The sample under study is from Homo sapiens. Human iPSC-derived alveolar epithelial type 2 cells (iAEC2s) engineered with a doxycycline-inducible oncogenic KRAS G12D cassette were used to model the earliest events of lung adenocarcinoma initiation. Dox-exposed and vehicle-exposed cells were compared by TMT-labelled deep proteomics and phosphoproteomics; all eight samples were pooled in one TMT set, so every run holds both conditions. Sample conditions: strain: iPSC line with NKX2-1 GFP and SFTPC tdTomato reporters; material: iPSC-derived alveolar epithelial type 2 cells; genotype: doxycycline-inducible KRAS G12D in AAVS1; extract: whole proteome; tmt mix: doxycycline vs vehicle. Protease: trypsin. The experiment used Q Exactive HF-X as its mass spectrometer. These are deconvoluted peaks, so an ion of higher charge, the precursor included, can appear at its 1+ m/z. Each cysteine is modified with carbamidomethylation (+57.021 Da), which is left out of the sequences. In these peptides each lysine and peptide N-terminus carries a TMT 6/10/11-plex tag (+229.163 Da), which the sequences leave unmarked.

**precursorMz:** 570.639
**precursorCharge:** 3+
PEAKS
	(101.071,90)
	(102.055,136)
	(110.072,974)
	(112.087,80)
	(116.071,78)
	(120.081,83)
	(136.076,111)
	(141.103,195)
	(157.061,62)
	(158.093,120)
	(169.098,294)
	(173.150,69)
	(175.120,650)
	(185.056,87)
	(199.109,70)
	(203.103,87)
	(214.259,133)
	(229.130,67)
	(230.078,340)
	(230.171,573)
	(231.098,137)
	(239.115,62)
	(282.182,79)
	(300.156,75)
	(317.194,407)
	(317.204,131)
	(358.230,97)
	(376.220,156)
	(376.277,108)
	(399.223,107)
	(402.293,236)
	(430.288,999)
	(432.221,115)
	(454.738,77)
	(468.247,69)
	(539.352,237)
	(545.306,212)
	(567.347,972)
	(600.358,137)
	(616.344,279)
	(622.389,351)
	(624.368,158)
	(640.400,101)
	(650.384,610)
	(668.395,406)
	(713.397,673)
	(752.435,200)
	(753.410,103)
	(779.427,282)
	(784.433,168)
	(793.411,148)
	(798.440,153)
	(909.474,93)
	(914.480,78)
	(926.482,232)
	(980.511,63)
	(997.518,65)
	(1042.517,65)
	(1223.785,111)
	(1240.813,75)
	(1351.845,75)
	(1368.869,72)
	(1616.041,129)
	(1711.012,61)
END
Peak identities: y1 (175.120), y3 (317.194), y4 (432.221), y5 (545.306), y6 (616.344), y7 (713.397), y8 (784.433), y10 (1042.517), b1 (317.204), b2 (430.288), b3 (567.347), b4 (668.395), b5++ (399.223), b6 (926.482), b7 (997.518), y1-NH3 (158.093), y2-NH3 (229.130), b4-H2O (650.384), b5-H2O (779.427), b6-H2O++ (454.738), a2 (402.293), a3 (539.352), a4 (640.400), AP-CO internal (141.103), AP internal (169.098), TE-CO internal (203.103), TE internal (231.098), HT internal (239.115), PAL internal (282.182), ALD internal (300.156), PALDA internal (468.247), imm. E (102.055), imm. H (110.072), imm. R-NH3 (112.087), whole tag (230.171)
Proposed sequence: SLHTEEAPALDAAR (prob. 99%)
PTMs: only the fixed ones | Theoretical neutral mass: 1708.8947 Da | Intensity explained: 74% | Source protein: IQ motif and SEC7 domain-containing protein 1 (IQSEC1, Q6DN90) | Position in protein: 262-275 | Measured neutral mass: 1708.895 Da | Stretches of unproven order: none